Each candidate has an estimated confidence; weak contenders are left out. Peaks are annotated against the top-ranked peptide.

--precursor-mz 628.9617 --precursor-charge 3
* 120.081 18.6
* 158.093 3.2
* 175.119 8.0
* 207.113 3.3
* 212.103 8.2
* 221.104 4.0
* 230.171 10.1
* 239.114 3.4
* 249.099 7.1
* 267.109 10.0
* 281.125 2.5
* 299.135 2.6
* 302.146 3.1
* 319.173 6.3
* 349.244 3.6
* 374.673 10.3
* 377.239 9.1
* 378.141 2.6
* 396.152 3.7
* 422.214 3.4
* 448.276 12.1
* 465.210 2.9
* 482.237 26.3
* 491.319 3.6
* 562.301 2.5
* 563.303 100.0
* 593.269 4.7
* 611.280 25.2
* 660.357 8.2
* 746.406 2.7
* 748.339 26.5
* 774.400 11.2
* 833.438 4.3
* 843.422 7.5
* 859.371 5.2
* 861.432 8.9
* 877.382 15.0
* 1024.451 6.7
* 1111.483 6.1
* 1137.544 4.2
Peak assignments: y1 +R (175.119) | y3 +GS (319.173) | y4 +Y (482.237) | y5 +E (611.280) | y6 +H (748.339) | y6++ (374.673) | y7 +E (877.382) | y8 +F (1024.451) | y9 +S (1111.483) | b1 +[TMT6plex]-F (377.239) | b2 +A (448.276) | b3 +D (563.303) | b4 +P (660.357) | b5 +N (774.400) | b6 +S (861.432) | b8 +FE (1137.544) | y1-NH3 (158.093) | y3-NH3 (302.146) | y4-NH3 (465.210) | y5-H2O (593.269) | y7-H2O (859.371) | b6-H2O (843.422) | a1 (349.244) | a5 (746.406) | a6 (833.438) | int(PN) (212.103) | int(EH-CO) (239.114) | int(EH-H2O) (249.099) | int(EH) (267.109) | int(PNS-H2O) (281.125) | int(PNS) (299.135) | int(EHE-H2O) (378.141) | int(EHE) (396.152) | Imm-F (120.081) | cleaved tag (230.171)
Sequences that fit:
#1 [TMT6plex]-FADPNSFEHEYGSR, 0.99
Precursor mass error: -0.5 ppm
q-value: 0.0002
Protein match: Protein no-on-transient A (nonA, Q04047)
Position in protein: 486-499
Species: Drosophila melanogaster
Precursor neutral mass: 1883.863 Da
Residues whose order the peaks leave open: G12-S13

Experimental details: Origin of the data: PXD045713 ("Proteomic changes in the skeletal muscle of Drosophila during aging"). The sample originates from Drosophila melanogaster. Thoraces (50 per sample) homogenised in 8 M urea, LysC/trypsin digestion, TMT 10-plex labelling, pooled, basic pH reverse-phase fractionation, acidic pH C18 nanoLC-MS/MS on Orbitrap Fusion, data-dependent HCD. Sample conditions: run type: fraction series; strain: w1118; material: thorax (skeletal muscle), male; mixed conditions: age 1 week and 8 weeks; fraction: 13. The sample was digested using trypsin. Instrument used: Orbitrap Fusion. Fragmentation used: HCD.